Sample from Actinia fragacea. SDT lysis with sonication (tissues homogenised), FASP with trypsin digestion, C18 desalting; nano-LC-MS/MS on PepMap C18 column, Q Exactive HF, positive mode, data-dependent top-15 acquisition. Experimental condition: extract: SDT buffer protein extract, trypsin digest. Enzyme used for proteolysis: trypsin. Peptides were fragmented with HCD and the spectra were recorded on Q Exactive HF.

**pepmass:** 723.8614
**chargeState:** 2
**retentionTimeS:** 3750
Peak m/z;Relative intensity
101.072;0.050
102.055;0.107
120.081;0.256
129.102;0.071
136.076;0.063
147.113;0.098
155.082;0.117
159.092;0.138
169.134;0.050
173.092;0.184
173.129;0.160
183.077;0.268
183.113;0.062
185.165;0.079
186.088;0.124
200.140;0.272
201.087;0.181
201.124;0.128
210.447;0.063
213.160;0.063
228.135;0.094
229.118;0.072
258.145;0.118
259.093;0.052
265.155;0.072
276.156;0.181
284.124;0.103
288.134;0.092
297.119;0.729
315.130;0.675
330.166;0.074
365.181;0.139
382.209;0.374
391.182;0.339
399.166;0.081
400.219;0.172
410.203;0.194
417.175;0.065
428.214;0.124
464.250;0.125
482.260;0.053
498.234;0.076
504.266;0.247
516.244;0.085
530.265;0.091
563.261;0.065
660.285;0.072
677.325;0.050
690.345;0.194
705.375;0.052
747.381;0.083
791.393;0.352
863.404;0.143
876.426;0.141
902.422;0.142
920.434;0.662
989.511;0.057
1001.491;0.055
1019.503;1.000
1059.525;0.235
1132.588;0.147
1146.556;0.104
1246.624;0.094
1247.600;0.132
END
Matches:
1. EANIVETWIDEK (0.99)
Molecular formula: C64H99N15O23 | Mass error: +3.1 ppm | Share of listed intensity explained: 71% | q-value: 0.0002 | Protein: Spectrin beta chain (LOC116290061, A0A6P8HCV3) | Protein positions: 895-906 | Observed mass: 1445.708 Da | Stretches of unproven order: E1-A2
What each peak is:
mz,ion
102.055,a1
129.102,y1-H2O
147.113,y1
159.092,immonium W
173.092,a2
183.077,b2-H2O
185.165,int(IV-CO)
186.088,int(AN)
200.140,int(NI-CO)
201.087,b2
213.160,int(IV)
228.135,int(NI)
229.118,int(VE)
258.145,y2-H2O
276.156,y2
288.134,int(TW)
297.119,b3-H2O
315.130,b3
391.182,y3
399.166,int(ETW-H2O)
400.219,a4
410.203,b4-H2O
417.175,int(ETW)
428.214,b4
504.266,y4
516.244,int(VETW)
530.265,int(ETWI)
690.345,y5
791.393,y6
902.422,y7-H2O
920.434,y7
1001.491,y8-H2O
1019.503,y8
1132.588,y9
1246.624,y10
Looks chimeric with: TVEEIEALMAEGR, charge 2, m/z 724.36; its peaks: b2 201.124, b3 330.166, y5 563.261, y7 747.381, y8 876.426, y9 989.511, y11 1247.600